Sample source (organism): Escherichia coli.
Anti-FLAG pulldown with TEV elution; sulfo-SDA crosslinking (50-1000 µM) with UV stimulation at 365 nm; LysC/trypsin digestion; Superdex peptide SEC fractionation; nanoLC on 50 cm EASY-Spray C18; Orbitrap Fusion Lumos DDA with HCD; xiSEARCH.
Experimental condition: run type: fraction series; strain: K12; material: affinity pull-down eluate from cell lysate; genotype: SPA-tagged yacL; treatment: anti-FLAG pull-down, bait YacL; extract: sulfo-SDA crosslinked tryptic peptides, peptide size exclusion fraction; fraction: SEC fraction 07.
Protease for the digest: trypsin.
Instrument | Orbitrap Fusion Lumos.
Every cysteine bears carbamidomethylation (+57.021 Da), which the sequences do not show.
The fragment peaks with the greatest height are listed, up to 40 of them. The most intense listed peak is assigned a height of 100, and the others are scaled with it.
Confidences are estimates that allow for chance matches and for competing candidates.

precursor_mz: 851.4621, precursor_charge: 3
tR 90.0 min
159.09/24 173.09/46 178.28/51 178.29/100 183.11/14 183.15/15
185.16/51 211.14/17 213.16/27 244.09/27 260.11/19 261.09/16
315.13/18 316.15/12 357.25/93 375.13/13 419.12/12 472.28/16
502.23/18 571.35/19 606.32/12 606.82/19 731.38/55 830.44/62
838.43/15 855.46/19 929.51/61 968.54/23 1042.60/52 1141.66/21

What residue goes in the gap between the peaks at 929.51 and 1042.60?
The match is leucine or isoleucine (L/I): gap 113.09, residue mass 113.08.

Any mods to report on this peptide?
No.

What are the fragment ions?
PL-CO internal (183.15) | a2 (185.16) | PL internal (211.14) | b2 (213.16) | EN internal (244.09) | VC internal (260.11) | NAE internal (315.13) | y3 (357.25) | CVD internal (375.13) | y4 (472.28) | y5 (571.35) | y6 (731.38) | y7 (830.44) | b8-NH3 (838.43) | b8 (855.46) | y8 (929.51) | b9 (968.54) | y9 (1042.60) | y10 (1141.66)

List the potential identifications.
1. IVNAENTLLNEAEVLVVCVDPLK	99%